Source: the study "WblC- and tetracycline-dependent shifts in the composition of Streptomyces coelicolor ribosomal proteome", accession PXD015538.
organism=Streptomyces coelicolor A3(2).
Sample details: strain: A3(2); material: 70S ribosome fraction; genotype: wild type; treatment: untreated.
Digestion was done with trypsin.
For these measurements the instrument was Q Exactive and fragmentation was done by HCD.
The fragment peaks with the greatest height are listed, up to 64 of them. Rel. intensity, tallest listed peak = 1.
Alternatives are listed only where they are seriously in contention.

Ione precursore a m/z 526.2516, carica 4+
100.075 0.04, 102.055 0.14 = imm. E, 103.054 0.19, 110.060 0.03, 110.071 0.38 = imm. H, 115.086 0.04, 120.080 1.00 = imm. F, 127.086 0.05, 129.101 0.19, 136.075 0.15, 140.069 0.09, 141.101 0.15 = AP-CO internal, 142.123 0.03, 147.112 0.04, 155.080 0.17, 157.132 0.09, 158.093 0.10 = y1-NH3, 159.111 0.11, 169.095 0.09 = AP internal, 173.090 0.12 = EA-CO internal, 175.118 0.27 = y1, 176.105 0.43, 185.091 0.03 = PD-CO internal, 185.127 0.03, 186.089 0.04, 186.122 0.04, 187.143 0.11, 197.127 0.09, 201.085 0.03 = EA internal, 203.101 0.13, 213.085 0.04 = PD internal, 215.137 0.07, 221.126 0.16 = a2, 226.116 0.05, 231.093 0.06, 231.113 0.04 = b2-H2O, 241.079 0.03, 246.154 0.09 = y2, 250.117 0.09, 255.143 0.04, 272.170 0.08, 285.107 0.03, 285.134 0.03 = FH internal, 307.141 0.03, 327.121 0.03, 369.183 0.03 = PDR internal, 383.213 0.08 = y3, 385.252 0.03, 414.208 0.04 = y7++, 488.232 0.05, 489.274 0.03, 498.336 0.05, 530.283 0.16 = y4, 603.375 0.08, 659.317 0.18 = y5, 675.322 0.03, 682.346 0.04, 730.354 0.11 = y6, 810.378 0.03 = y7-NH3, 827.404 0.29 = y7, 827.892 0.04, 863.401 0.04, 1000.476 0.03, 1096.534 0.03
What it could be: {"FTEAPDRLESEPAEFHAR": 0.90}
Calculated mass: 2100.9865 Da; Precursor error: -4.4 ppm; Intensity explained: 54%; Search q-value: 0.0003; Taxon: Streptomyces coelicolor